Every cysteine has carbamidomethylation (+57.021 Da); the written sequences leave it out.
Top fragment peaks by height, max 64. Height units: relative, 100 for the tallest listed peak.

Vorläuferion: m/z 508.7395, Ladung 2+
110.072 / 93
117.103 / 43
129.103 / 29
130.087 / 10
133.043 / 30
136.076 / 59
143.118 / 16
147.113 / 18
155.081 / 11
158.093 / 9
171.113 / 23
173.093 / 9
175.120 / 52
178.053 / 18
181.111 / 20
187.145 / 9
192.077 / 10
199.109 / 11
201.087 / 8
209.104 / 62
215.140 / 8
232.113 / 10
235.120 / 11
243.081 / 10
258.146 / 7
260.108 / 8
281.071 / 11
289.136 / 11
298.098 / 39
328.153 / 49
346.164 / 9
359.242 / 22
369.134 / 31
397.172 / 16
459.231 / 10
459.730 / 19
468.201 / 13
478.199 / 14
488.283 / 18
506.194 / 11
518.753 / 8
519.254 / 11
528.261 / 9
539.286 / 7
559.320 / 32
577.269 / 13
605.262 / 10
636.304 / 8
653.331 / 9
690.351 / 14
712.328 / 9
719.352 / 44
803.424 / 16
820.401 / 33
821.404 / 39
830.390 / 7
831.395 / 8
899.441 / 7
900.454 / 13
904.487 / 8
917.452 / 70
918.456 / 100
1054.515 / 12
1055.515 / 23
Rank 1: EAYNTYQK (good, 90%)
Modified residues: none
Formula: C45H65N11O16
Calculated mass: 1015.4611 Da
Intensity explained: 13%
Cleavages seen: 4 of 7
Source protein: RNA transcription, translation and transport factor protein (A0A8R1WPY2)
Residues the ladder does not order: E1-A2, T5-Q7
Fragment assignments:
129.103,y1-H2O
130.087,y1-NH3
136.076,Imm-Y
147.113,y1
173.093,a2
201.087,b2
258.146,y2-NH3
478.199,b4
539.286,y4
636.304,y5-NH3
653.331,y5
Likely interfering peptide: VCHAHPTCAEALR, charge 3, m/z 507.91; its peaks: y1 175.120, b2 260.108, y3 359.242, y4 488.283, y5 559.320, b5 605.262, y6 719.352, y7 820.401, y8 917.452, y9 1054.515

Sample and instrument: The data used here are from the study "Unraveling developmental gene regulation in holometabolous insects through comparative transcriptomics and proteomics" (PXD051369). The sample under study is from Bombyx mori. Conditions of this sample: material: whole animal; time: pupa, day 3 post-pupation; stage: pupa. The digestion used trypsin. MS instrument: Orbitrap Exploris 480 | fragmentation: HCD.